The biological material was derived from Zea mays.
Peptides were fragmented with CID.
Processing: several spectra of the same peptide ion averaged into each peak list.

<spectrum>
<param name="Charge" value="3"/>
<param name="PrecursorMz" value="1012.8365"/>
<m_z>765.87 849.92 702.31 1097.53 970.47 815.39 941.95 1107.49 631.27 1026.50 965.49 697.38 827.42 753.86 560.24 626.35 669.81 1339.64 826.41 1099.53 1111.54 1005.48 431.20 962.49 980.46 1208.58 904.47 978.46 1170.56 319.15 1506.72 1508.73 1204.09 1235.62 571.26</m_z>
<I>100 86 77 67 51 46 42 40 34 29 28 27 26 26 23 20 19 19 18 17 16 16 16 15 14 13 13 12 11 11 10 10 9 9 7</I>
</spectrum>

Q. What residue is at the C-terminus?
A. Histidine (H)

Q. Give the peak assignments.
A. 431.20 y4; 560.24 y5 +E; 631.27 y6 +A; 702.31 y7 +A; 815.39 y8 +L; 978.46 y9 +Y; 1107.49 y10 +E; 765.87 y14^2; 849.92 y16^2 +PA; 941.95 y18^2 +PS; 970.47 y19^2 +G; 1170.56 y23^2; 626.35 b7; 697.38 b8 +A; 826.41 b9 +E; 1026.50 b11 +EA; 1097.53 b12 +A; 1506.72 b17; 571.26 internal PTTAAE

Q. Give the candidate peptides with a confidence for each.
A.
#1 ALAPTTAAEEAAGPSPAPLNVEYLAAEFAGH: 99%

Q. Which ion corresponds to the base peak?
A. The ion at m/z 765.87 is y14^2, corresponding to the last 14 residues (PLNVEYLAAEFAGH), charge 2+.